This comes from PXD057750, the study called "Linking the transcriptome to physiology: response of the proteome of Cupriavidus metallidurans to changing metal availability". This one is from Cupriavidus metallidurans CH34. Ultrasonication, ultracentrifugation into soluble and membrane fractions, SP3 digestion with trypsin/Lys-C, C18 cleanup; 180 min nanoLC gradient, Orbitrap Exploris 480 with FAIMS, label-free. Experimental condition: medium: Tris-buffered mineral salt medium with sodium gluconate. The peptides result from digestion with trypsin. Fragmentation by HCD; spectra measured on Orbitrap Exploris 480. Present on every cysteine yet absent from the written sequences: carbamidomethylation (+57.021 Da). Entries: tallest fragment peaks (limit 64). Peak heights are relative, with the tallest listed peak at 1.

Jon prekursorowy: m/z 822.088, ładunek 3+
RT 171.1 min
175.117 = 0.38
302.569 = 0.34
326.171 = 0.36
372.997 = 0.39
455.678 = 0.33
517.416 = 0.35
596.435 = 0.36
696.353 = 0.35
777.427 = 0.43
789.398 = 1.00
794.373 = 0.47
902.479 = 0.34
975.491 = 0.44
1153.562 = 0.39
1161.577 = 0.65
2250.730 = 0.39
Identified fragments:
m/z 175.117: y1 +R
m/z 789.398: y7
m/z 902.479: y8 +L
m/z 1161.577: y11 +STA
m/z 794.373: b7
m/z 326.171: int(DIP)
Match: LGFM(ox)TDIPLDAISTALPEMLSGR [0.60]